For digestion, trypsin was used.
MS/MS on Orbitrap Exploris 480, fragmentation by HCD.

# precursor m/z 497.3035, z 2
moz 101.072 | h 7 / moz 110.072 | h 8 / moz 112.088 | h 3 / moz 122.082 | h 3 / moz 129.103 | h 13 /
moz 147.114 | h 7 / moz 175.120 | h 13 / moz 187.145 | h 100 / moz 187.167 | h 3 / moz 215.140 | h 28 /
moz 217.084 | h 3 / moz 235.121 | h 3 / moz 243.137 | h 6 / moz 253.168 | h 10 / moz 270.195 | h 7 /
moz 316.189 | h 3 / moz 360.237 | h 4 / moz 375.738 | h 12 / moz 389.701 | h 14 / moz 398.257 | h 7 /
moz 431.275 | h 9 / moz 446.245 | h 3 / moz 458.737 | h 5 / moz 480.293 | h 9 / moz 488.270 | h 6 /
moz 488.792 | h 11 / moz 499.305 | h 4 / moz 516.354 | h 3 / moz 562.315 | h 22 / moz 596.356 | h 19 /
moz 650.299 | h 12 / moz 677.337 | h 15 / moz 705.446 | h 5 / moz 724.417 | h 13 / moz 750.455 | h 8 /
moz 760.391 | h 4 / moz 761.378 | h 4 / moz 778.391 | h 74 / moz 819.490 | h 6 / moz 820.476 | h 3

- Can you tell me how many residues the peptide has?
  Residue count: 8.

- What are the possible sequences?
    LRQPPLNR (confidence 99%)

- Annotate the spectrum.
  - 596.356: y5
- 175.120: y1
- 724.417: y6
- 488.792: precursor-NH3++
- 253.168: b2-NH3
- 270.195: b2
- 101.072: Imm-Q
- 398.257: b3
- 819.490: b7
- 705.446: b6
- 499.305: y4
- 112.088: Imm-R-NH3
Another precursor seems to contribute: TITDMAGRK, charge 2, m/z 496.76; its peaks: y1 147.114, b2 215.140, b3 316.189, y3 360.237, y4 431.275, y5 562.315, y7 778.391